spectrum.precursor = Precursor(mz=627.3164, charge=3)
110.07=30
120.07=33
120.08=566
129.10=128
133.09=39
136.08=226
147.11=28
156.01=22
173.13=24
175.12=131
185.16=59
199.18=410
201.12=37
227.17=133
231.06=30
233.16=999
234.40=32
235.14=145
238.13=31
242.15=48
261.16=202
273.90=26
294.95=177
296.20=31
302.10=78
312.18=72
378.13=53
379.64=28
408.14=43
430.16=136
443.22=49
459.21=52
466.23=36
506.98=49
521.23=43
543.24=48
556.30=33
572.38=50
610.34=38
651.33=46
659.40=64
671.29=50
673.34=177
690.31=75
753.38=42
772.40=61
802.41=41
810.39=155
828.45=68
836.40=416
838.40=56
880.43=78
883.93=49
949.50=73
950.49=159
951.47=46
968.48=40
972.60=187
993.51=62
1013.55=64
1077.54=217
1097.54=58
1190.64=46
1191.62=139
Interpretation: IFDDAQLQIYTLM(ox)HR - 99%
Modified residues: oxidation on M13
Chemical formula: C84H130N22O25S
Monoisotopic mass: 1878.9298 Da
Precursor mass error: -1.3 ppm
Explained intensity: 57%
Backbone bonds with an ion: 10 of 14
Species: Homo sapiens
Neutral mass: 1878.927 Da
Residues whose order the peaks leave open: D3-Q6, T11-L12
Assigned peaks:
110.07=30 Imm-H
120.07=33 none
120.08=566 Imm-F
129.10=128 none
133.09=39 none
136.08=226 Imm-Y
147.11=28 none
156.01=22 none
173.13=24 none
175.12=131 y1
185.16=59 none
199.18=410 none
201.12=37 none
227.17=133 none
231.06=30 internal-DD
233.16=999 a2
234.40=32 none
235.14=145 none
238.13=31 none
242.15=48 internal-QL
261.16=202 b2
273.90=26 none
294.95=177 none
296.20=31 none
302.10=78 internal-DDA
312.18=72 y2
378.13=53 internal-FDD
379.64=28 none
408.14=43 none
430.16=136 internal-DDAQ
443.22=49 none
459.21=52 y3
466.23=36 none
506.98=49 none
521.23=43 none
543.24=48 none
556.30=33 none
572.38=50 none
610.34=38 none
651.33=46 y10-NH3 2+
659.40=64 none
671.29=50 none
673.34=177 y5
690.31=75 b6
753.38=42 none
772.40=61 none
802.41=41 none
810.39=155 y13 2+
828.45=68 none
836.40=416 y6
838.40=56 none
880.43=78 none
883.93=49 y14 2+
949.50=73 y7
950.49=159 none
951.47=46 none
968.48=40 none
972.60=187 none
993.51=62 none
1013.55=64 y8-CH4SO
1077.54=217 y8
1097.54=58 none
1190.64=46 y9
1191.62=139 none

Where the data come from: Species of origin: Homo sapiens. For these spectra the fragmentation method was HCD.